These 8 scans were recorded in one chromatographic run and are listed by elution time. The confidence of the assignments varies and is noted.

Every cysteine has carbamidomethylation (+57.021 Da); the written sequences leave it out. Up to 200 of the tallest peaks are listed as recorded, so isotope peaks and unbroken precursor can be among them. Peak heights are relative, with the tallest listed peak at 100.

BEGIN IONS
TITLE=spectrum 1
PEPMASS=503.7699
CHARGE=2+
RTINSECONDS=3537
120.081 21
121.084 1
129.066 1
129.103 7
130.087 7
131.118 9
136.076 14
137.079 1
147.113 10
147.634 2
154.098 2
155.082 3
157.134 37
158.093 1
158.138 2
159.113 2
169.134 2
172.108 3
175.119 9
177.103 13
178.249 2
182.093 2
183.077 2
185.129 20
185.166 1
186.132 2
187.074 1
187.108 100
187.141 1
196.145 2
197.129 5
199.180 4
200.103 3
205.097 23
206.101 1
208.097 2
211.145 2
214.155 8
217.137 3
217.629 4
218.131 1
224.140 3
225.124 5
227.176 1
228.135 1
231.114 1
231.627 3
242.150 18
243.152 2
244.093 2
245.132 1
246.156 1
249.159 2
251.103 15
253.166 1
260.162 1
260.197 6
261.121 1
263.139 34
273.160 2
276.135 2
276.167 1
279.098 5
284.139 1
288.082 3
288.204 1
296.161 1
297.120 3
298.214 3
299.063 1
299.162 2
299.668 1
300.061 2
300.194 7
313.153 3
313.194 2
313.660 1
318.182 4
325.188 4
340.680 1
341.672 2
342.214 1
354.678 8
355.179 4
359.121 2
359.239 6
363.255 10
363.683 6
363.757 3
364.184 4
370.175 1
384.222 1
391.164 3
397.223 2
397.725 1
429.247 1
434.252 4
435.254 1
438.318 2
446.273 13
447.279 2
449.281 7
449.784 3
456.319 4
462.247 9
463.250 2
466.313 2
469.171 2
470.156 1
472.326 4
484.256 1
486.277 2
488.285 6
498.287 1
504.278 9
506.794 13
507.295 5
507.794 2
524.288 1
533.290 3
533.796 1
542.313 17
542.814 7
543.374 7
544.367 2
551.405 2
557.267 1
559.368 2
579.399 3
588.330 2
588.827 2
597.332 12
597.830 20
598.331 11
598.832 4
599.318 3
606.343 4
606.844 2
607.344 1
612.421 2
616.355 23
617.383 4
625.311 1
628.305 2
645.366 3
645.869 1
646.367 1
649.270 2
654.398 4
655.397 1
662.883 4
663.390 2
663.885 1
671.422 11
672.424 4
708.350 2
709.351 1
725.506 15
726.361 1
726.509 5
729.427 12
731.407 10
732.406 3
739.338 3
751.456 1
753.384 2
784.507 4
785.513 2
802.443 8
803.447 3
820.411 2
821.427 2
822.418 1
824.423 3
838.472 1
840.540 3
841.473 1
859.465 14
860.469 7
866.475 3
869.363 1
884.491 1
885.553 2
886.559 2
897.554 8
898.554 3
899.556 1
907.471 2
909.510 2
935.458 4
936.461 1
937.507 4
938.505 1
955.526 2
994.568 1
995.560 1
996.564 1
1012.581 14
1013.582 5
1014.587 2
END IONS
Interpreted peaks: 175.119 [y(1)], 276.167 [y(2)], 446.273 [y(4)], 731.407 [y(7)], 802.443 [y(8)], 859.465 [y(9)], 205.097 [b(2)], 276.135 [b(3)], 391.164 [b(4)], 158.093 [y(1)-NH3], 429.247 [y(4)-NH3], 177.103 [a(2)], 120.081 [imm F], 121.084 [imm F iso1], 206.101 [b(2) iso1], 447.279 [y(4) iso1], 732.406 [y(7) iso1], 803.447 [y(8) iso1], 860.469 [y(9) iso1]
Interpretation: FGADGIGLTR, probability 0.80; else anything else, probability 0.20

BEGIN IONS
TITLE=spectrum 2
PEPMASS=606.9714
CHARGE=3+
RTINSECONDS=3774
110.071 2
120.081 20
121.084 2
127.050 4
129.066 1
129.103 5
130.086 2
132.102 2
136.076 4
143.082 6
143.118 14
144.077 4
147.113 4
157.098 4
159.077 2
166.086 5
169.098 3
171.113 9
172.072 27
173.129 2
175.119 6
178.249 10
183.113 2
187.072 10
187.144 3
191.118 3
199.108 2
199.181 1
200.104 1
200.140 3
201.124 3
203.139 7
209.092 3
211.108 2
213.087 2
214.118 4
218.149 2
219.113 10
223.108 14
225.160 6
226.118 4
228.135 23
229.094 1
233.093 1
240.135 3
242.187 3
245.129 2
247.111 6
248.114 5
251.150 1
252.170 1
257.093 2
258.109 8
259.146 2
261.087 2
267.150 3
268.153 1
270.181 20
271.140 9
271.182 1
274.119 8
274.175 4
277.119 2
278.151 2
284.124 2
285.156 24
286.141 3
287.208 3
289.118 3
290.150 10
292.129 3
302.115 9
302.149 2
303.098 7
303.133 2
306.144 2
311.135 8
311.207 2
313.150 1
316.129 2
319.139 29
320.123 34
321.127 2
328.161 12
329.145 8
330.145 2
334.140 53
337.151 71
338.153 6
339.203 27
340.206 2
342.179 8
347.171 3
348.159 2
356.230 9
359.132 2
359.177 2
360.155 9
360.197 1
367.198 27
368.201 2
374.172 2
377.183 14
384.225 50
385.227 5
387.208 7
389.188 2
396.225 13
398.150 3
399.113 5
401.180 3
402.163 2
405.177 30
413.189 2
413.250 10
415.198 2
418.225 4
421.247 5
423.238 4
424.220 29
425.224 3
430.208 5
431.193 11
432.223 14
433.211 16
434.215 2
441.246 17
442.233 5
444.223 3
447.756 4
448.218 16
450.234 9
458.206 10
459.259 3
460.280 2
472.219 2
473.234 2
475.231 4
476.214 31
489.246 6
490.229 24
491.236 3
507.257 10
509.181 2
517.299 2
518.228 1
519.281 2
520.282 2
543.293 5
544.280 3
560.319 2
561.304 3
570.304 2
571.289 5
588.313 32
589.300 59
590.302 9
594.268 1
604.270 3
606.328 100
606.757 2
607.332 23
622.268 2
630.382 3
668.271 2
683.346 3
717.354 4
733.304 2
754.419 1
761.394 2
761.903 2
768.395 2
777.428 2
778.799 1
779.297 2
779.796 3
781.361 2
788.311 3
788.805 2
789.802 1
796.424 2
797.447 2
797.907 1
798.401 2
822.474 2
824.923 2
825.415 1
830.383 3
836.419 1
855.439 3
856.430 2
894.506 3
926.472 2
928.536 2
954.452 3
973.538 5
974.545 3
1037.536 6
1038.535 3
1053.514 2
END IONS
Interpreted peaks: -
Interpretation: unknown

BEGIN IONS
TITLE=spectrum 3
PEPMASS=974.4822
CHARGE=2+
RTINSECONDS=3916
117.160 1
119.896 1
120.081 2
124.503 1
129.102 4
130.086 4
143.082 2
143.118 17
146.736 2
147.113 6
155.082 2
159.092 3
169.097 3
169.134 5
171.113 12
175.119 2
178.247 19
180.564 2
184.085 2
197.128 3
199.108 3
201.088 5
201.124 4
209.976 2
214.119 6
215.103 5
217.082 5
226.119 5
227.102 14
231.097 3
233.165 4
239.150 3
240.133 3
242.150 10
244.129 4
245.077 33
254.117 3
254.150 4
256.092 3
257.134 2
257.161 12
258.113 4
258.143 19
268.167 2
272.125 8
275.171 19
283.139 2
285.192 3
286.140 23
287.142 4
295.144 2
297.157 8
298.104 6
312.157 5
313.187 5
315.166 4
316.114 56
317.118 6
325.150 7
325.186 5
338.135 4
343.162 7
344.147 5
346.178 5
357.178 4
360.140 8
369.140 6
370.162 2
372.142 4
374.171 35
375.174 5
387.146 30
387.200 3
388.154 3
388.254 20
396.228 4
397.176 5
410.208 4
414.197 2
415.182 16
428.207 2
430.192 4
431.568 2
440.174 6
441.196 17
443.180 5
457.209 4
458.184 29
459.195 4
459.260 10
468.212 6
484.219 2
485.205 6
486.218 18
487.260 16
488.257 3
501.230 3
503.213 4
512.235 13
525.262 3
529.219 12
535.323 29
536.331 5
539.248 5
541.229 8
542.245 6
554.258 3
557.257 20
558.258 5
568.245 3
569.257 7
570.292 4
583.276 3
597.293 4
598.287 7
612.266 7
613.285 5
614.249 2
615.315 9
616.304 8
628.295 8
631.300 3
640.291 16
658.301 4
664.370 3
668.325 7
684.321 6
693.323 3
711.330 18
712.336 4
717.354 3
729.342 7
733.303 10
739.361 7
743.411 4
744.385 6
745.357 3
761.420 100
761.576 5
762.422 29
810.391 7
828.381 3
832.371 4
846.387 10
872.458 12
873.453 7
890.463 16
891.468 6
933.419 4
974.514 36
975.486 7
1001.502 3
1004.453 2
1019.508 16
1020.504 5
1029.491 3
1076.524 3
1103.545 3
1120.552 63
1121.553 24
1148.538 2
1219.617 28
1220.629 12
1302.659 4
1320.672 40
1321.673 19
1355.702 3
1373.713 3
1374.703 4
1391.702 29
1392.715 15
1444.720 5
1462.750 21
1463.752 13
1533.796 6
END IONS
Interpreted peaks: 147.113 [y(1)], 275.171 [y(2)], 388.254 [y(3)], 535.323 [y(4)], 664.370 [y(5)], 761.420 [y(6)], 890.463 [y(7)], 1019.508 [y(8)], 1120.552 [y(9)], 1219.617 [y(10)], 1320.672 [y(11)], 1391.702 [y(12)], 1462.750 [y(13)], 1533.796 [y(14)], 171.113 [b(2)], 286.140 [b(3)], 415.182 [b(4)], 486.218 [b(5)], 557.257 [b(6)], 628.295 [b(7)], 729.342 [b(8)], 129.102 [y(1)-H2O], 130.086 [y(1)-NH3], 257.161 [y(2)-H2O], 743.411 [y(6)-H2O], 744.385 [y(6)-NH3], 872.458 [y(7)-H2O], 1001.502 [y(8)-H2O], 1302.659 [y(11)-H2O], 1444.720 [y(13)-H2O], 397.176 [b(4)-H2O], 468.212 [b(5)-H2O], 539.248 [b(6)-H2O], 711.330 [b(8)-H2O], 810.391 [b(9)-H2O], 143.118 [a(2)], 258.143 [a(3)], 143.082 [internal AA], 199.108 [internal EP-CO], 201.088 [internal EA], 201.124 [internal TV], 214.119 [internal AAA], 215.103 [internal VD], 217.082 [internal DE-CO], 226.119 [internal AAT-H2O], 227.102 [internal EP], 231.097 [internal TE], 242.150 [internal IQ], 244.129 [internal AAT], 245.077 [internal DE], 272.125 [internal EAA], 298.104 [internal DEA-H2O], 315.166 [internal AAAT], 316.114 [internal DEA], 343.162 [internal EAAA], 344.147 [internal VDE], 360.140 [internal TEE], 374.171 [internal PEF], 503.213 [internal EPEF], 615.315 [internal PEFIQ], 120.081 [imm F], 287.142 [b(3) iso1], 317.118 [internal DEA iso1], 375.174 [internal PEF iso1], 536.331 [y(4) iso1], 558.258 [b(6) iso1], 712.336 [b(8)-H2O iso1], 762.422 [y(6) iso1], 891.468 [y(7) iso1], 1020.504 [y(8) iso1], 1121.553 [y(9) iso1], 1220.629 [y(10) iso1], 1321.673 [y(11) iso1], 1392.715 [y(12) iso1], 1463.752 [y(13) iso1]
Interpretation: AVDEAAATVTEEPEFIQK, probability 0.99

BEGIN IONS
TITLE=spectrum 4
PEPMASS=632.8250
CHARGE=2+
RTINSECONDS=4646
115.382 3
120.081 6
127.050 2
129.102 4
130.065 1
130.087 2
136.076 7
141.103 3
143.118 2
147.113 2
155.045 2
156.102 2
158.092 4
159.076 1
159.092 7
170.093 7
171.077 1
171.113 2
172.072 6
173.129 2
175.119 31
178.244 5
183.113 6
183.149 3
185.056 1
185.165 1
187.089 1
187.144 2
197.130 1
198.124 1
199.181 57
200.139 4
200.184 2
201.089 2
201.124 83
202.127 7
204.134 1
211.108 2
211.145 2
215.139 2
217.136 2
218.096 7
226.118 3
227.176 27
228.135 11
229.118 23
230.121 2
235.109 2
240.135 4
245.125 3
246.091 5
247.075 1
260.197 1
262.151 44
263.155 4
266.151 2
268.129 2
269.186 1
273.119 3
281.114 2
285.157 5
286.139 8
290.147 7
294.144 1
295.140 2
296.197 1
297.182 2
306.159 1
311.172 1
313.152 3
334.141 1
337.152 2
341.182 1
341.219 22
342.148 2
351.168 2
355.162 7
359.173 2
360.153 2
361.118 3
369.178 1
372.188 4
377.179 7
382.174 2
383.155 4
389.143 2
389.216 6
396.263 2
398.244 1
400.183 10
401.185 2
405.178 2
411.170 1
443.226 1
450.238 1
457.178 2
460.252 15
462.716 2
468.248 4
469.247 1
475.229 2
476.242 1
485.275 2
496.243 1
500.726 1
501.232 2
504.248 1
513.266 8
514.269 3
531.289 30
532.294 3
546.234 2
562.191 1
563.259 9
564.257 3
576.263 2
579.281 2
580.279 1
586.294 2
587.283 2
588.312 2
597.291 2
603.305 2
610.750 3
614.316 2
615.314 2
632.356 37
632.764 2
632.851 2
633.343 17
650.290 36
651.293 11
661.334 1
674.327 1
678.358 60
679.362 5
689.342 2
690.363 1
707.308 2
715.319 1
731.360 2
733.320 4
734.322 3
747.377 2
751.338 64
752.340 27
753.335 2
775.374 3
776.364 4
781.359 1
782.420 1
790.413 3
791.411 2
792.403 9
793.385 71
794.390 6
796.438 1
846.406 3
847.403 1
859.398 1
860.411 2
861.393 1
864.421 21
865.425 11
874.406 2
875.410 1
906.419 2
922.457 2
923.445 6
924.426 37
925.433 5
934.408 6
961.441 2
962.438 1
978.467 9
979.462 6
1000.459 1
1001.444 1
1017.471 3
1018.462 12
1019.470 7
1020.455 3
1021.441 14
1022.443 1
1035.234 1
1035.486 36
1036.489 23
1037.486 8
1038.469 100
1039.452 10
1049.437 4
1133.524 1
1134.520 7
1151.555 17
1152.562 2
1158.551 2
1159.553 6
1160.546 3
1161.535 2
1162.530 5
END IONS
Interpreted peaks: 175.119 [y(1)], 290.147 [y(2)], 389.216 [y(3)], 460.252 [y(4)], 531.289 [y(5)], 266.151 [y(5)^2], 678.358 [y(6)], 793.385 [y(7)], 924.426 [y(8)], 462.716 [y(8)^2], 1038.469 [y(9)], 1151.555 [y(10)], 227.176 [b(2)], 341.219 [b(3)], 587.283 [b(5)], 158.092 [y(1)-NH3], 273.119 [y(2)-NH3], 372.188 [y(3)-NH3], 443.226 [y(4)-NH3], 661.334 [y(6)-NH3], 775.374 [y(7)-H2O], 776.364 [y(7)-NH3], 906.419 [y(8)-H2O], 1020.455 [y(9)-H2O], 1021.441 [y(9)-NH3], 1134.520 [y(10)-NH3], 859.398 [b(8)-NH3], 199.181 [a(2)], 143.118 [internal AV-CO], 171.113 [internal AV], 200.139 [internal LN-CO], 218.096 [internal NM-CO], 228.135 [internal LN], 246.091 [internal NM], 247.075 [internal MN[+0.9840]], 286.139 [internal AVD], 334.141 [internal N[+0.9840]FA], 359.173 [internal LNM], 361.118 [internal NMN[+0.9840]], 405.178 [internal N[+0.9840]FAA], 120.081 [imm F], 200.184 [a(2) iso1], 532.294 [y(5) iso1], 679.362 [y(6) iso1], 794.390 [y(7) iso1], 925.433 [y(8) iso1], 1022.443 [y(9)-NH3 iso1], 1152.562 [y(10) iso1]
Interpretation: ILNMN[+0.9840]FAAVDR, probability 0.99

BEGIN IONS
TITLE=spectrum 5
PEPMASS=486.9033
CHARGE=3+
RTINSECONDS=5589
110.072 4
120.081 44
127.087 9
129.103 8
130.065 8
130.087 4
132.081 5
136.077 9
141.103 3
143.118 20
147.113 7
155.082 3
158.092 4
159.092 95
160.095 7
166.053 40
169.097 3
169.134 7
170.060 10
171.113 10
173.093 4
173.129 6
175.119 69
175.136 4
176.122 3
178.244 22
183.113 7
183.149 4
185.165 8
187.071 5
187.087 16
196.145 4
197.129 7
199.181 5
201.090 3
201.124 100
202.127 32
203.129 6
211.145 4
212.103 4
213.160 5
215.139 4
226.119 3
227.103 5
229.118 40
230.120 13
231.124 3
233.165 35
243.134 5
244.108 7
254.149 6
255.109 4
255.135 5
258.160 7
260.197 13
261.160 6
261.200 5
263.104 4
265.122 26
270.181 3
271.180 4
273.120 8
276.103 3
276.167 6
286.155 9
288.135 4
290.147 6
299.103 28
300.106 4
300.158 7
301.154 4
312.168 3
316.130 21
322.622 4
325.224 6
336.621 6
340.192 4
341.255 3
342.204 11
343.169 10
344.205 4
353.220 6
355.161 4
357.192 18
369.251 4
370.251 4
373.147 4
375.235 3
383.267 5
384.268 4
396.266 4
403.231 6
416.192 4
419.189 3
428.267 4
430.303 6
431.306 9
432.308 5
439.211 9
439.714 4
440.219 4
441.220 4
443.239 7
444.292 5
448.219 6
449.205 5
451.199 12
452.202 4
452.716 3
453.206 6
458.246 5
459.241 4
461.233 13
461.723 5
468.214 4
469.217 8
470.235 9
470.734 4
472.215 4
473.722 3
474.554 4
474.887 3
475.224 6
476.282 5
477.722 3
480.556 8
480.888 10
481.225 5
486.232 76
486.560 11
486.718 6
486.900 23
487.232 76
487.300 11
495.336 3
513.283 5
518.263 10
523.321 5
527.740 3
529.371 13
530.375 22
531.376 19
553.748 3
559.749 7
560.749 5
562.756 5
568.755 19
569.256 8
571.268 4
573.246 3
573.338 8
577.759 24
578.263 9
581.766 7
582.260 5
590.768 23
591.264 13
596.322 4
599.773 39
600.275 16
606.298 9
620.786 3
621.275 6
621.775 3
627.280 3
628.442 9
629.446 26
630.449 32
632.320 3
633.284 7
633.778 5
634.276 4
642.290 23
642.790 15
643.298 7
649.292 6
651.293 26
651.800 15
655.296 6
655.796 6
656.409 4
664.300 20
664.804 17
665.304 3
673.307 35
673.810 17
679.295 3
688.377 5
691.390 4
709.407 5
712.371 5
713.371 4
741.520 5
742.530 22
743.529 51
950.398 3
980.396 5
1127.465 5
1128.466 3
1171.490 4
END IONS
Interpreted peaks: 175.119 [y(1)], 290.147 [y(2)], 403.231 [y(3)], 573.338 [y(5)], 571.268 [y(10)^2], 599.773 [y(11)^2], 673.307 [y(12)^2], 449.205 [y(12)^3], 261.160 [b(2)], 158.092 [y(1)-NH3], 273.120 [y(2)-NH3], 562.756 [y(10)-NH3^2], 590.768 [y(11)-H2O^2], 664.300 [y(12)-H2O^2], 233.165 [a(2)], 486.900 [prec^3], 342.204 [internal ILD], 120.081 [imm F], 176.122 [y(1) iso1], 600.275 [y(11)^2 iso1], 664.804 [y(12)-H2O^2 iso1], 665.304 [y(12)-H2O^2 iso2], 673.810 [y(12)^2 iso1]
Interpretation: LFGSDNLTGILDR and a calcium ion in place of two protons (+37.947 Da), position not fixed by the fragments, probability 0.90

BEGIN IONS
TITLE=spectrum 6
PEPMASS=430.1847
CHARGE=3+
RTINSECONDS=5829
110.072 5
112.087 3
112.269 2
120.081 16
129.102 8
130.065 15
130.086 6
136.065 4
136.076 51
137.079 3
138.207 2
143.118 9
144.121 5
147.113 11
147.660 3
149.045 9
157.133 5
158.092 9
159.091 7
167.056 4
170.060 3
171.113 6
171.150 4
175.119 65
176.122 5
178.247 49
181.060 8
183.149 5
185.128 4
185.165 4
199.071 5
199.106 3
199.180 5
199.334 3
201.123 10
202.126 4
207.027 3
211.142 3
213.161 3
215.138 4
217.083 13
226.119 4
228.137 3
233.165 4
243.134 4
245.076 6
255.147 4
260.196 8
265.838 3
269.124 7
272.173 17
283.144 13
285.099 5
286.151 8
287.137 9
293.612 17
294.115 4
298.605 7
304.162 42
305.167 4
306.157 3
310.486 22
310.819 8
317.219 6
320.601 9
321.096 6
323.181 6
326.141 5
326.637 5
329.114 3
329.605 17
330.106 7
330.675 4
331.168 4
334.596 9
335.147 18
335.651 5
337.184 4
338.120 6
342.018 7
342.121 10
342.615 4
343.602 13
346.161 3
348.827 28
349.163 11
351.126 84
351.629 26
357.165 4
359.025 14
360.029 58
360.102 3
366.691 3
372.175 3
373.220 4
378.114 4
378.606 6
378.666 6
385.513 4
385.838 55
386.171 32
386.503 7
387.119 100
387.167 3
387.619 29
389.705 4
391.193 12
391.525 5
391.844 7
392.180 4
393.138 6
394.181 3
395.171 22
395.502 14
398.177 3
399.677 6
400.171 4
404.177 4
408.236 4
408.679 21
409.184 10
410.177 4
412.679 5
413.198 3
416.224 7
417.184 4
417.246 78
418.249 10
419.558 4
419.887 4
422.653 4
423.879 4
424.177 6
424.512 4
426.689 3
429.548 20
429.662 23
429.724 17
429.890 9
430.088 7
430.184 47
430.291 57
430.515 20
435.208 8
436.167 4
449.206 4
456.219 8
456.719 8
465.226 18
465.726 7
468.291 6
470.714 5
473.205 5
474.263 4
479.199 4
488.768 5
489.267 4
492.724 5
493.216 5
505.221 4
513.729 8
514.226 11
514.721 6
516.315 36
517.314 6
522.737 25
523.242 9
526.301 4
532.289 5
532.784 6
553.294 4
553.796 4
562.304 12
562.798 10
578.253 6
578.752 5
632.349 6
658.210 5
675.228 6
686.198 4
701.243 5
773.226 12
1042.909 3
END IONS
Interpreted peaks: 175.119 [y(1)], 304.162 [y(2)], 417.246 [y(3)], 516.315 [y(4)], 335.147 [y(5)^2], 408.679 [y(6)^2], 465.226 [y(7)^2], 310.486 [y(7)^3], 522.737 [y(8)^2], 348.827 [y(8)^3], 391.844 [y(9)^3], 245.076 [b(2)], 360.102 [b(3)], 773.226 [b(6)], 158.092 [y(1)-NH3], 286.151 [y(2)-H2O], 287.137 [y(2)-NH3], 326.141 [y(5)-H2O^2], 326.637 [y(5)-NH3^2], 399.677 [y(6)-H2O^2], 400.171 [y(6)-NH3^2], 456.219 [y(7)-H2O^2], 513.729 [y(8)-H2O^2], 514.226 [y(8)-NH3^2], 578.253 [y(9)-H2O^2], 217.083 [a(2)], 424.177 [prec-H2O^3], 430.184 [prec^3], 112.087 [imm R-NH3], 120.081 [imm F], 176.122 [y(1) iso1], 305.167 [y(2) iso1], 310.819 [y(7)^3 iso1], 335.651 [y(5)^2 iso1], 349.163 [y(8)^3 iso1], 392.180 [y(9)^3 iso1], 409.184 [y(6)^2 iso1], 418.249 [y(3) iso1], 424.512 [prec-H2O^3 iso1], 430.515 [prec^3 iso1], 456.719 [y(7)-H2O^2 iso1], 465.726 [y(7)^2 iso1], 517.314 [y(4) iso1], 523.242 [y(8)^2 iso1], 578.752 [y(9)-H2O^2 iso1]
Interpretation: DEDLFDVIER plus a calcium ion in place of two protons (+37.947 Da), site not determined, probability 0.90

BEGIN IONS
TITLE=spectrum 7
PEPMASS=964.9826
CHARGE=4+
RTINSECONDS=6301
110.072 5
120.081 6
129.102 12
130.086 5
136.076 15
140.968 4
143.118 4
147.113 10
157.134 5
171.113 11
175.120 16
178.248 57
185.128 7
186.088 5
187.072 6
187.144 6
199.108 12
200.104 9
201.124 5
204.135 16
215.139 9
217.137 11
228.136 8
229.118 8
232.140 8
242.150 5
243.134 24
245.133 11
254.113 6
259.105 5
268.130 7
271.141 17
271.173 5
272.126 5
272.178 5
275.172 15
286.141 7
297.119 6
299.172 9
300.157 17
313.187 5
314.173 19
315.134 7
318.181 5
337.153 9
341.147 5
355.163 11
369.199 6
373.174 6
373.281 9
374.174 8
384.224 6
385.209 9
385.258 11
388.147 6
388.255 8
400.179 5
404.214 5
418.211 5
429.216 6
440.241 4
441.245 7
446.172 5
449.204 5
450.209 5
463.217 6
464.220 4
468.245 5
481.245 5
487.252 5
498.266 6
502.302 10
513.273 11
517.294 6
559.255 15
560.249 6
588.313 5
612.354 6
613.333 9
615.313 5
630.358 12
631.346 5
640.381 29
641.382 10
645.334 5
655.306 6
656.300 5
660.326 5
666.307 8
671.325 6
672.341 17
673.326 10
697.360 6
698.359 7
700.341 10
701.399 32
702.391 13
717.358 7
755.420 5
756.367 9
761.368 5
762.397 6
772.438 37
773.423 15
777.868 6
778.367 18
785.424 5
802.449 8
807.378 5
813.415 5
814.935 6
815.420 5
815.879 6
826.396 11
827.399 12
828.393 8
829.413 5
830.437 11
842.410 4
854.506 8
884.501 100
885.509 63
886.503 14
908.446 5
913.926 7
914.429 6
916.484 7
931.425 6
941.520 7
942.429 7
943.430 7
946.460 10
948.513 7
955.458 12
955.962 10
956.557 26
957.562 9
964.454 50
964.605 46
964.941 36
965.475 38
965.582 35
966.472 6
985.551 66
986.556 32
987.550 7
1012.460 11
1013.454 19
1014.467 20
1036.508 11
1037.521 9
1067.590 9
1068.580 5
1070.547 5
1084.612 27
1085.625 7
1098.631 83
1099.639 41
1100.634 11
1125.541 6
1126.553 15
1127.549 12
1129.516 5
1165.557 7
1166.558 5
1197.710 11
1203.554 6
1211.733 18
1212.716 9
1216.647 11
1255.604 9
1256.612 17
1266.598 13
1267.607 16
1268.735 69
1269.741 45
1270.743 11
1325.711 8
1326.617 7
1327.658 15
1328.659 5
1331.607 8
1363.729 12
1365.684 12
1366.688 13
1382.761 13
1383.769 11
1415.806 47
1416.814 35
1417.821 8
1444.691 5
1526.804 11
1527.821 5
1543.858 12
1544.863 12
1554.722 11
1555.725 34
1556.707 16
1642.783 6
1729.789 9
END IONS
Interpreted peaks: 147.113 [y(1)], 204.135 [y(2)], 275.172 [y(3)], 388.255 [y(4)], 502.302 [y(5)], 630.358 [y(6)], 701.399 [y(7)], 772.438 [y(8)], 956.557 [y(10)], 1084.612 [y(11)], 1197.710 [y(12)], 1268.735 [y(13)], 1382.761 [y(15)], 245.133 [b(2)], 374.174 [b(3)], 559.255 [b(5)], 672.341 [b(6)], 1331.607 [b(12)], 1444.691 [b(13)], 1729.789 [b(16)], 129.102 [y(1)-H2O], 130.086 [y(1)-NH3], 613.333 [y(6)-NH3], 1067.590 [y(11)-NH3], 655.306 [b(6)-NH3], 756.367 [b(7)-NH3], 842.410 [b(8)-H2O], 217.137 [a(2)], 186.088 [internal AGG], 242.150 [internal GAI], 271.141 [internal AAQ], 286.141 [internal DAV], 299.172 [internal NAL], 300.157 [internal IDA], 313.187 [internal AIQ], 384.224 [internal AIQA], 385.209 [internal DAVV], 388.147 [internal ASND], 446.172 [internal MENA], 957.562 [y(10) iso1], 1269.741 [y(13) iso1], 1270.743 [y(13) iso2], 1383.769 [y(15) iso1]
Interpretation: IMENALTSNN[+0.9840]NQIDAVVASNDSTAGGAIQALAAQNLAGK, probability 0.30; else IMENALTSN[+0.9840]NNQIDAVVASNDSTAGGAIQALAAQNLAGK, probability 0.30; else IMENALTSNNN[+0.9840]QIDAVVASNDSTAGGAIQALAAQNLAGK, probability 0.25; else IMENALTSNNNQ[+0.9840]IDAVVASNDSTAGGAIQALAAQNLAGK, probability 0.10

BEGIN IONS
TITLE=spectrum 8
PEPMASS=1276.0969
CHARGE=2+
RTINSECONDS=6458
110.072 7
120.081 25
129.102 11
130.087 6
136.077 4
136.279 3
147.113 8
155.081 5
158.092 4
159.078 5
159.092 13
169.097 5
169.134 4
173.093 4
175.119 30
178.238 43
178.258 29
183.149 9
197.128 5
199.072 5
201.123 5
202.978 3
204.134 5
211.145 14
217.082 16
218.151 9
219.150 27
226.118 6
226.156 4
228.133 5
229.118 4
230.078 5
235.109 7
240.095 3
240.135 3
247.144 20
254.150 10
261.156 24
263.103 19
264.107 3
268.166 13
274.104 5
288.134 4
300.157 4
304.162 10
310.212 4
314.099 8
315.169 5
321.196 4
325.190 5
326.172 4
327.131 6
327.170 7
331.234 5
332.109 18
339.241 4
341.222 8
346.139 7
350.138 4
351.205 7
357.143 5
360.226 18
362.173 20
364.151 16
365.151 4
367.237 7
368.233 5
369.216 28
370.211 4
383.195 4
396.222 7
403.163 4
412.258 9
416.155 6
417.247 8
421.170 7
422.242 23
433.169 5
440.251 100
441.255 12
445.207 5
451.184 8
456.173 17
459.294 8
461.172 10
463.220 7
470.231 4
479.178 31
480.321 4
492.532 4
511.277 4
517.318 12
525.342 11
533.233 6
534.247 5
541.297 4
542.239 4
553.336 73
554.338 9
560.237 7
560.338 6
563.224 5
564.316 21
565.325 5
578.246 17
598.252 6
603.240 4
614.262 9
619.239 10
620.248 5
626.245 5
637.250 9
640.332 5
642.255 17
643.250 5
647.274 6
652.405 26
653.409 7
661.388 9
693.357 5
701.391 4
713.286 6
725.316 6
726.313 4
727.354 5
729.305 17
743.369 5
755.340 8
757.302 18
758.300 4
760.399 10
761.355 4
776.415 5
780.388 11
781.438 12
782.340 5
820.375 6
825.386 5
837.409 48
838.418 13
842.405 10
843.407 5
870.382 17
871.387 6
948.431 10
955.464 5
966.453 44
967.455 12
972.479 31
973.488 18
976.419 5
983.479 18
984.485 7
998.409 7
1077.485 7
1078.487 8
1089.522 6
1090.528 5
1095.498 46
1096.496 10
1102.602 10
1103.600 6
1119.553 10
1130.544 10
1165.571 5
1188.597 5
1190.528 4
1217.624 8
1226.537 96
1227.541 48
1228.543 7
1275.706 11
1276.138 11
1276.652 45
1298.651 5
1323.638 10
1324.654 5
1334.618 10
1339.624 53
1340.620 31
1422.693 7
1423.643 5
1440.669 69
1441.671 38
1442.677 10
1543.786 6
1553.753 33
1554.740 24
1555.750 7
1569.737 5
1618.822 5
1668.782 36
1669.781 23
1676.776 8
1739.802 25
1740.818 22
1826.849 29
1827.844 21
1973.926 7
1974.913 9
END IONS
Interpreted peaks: 175.119 [y(1)], 304.162 [y(2)], 417.247 [y(3)], 564.316 [y(4)], 693.357 [y(5)], 780.388 [y(6)], 837.409 [y(7)], 966.453 [y(8)], 1095.498 [y(9)], 1226.537 [y(10)], 1339.624 [y(11)], 1440.669 [y(12)], 1553.753 [y(13)], 1668.782 [y(14)], 1739.802 [y(15)], 1826.849 [y(16)], 1973.926 [y(17)], 247.144 [b(2)], 362.173 [b(3)], 463.220 [b(4)], 578.246 [b(5)], 725.316 [b(6)], 998.409 [b(9)], 158.092 [y(1)-NH3], 1077.485 [y(9)-H2O], 1423.643 [y(12)-NH3], 445.207 [b(4)-H2O], 560.237 [b(5)-H2O], 219.150 [a(2)], 159.078 [internal SA], 199.072 [internal DT-H2O], 201.123 [internal DL-CO], 217.082 [internal DT], 229.118 [internal DL], 235.109 [internal FS], 263.103 [internal FD], 274.104 [internal SAD], 300.157 [internal ADL], 314.099 [internal DTD-H2O], 332.109 [internal DTD], 346.139 [internal FDT-H2O], 350.138 [internal DFS], 364.151 [internal FDT], 421.170 [internal DFSA], 451.184 [internal TDFS], 479.178 [internal FDTD], 120.081 [imm F], 264.107 [internal FD iso1], 365.151 [internal FDT iso1], 726.313 [b(6) iso1], 838.418 [y(7) iso1], 967.455 [y(8) iso1], 1078.487 [y(9)-H2O iso1], 1096.496 [y(9) iso1], 1227.541 [y(10) iso1], 1228.543 [y(10) iso2], 1340.620 [y(11) iso1], 1441.671 [y(12) iso1], 1442.677 [y(12) iso2], 1669.781 [y(14) iso1], 1740.818 [y(15) iso1], 1827.844 [y(16) iso1], 1974.913 [y(17) iso1]
Interpretation: VFDTDFSADLTIMEEGSEFIER, probability 0.90

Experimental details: The biological material was derived from Moorella thermoacetica ATCC 39073. Recorded for this sample: strain: ATCC 39073. Enzymatic digestion was performed using trypsin. Recorded with HCD fragmentation (instrument: Orbitrap Fusion Lumos).